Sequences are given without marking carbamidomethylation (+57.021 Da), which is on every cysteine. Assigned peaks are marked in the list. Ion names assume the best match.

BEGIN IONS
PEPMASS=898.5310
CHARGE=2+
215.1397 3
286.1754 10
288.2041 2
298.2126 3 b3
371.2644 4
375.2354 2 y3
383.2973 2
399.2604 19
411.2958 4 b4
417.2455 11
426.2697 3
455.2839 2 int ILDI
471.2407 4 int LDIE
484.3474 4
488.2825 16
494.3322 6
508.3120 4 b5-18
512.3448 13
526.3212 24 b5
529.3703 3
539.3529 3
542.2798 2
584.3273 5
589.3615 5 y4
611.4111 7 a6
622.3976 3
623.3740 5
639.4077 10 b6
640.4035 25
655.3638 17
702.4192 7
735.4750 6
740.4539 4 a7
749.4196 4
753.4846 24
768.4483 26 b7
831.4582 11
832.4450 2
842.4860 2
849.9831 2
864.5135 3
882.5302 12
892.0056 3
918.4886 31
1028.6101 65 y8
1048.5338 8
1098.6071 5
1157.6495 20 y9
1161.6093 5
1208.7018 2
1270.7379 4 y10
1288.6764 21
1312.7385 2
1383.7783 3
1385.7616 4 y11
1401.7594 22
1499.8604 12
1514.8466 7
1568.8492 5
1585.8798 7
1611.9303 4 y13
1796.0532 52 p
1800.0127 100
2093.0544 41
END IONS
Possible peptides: {"IAILDIEPQTLK[hydroxyisobutyryl]TVR": "highly likely, 90%"}
Calculated monoisotopic mass: 1795.0455 Da; Error: +1.1 ppm; Share of listed intensity explained: 33%; Cleavages seen: 8 of 14; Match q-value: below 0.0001; Taxon: Mus musculus; Order not shown by the fragments: I1-A2, P8-L11, T13-R15

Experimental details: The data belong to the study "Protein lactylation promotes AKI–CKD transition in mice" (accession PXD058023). Sample: Mus musculus. The sample: material: kidney. Digestion enzyme: trypsin. Measured on timsTOF Pro. Multiply charged fragments may be listed at their singly charged m/z, since the data were charge-deconvoluted.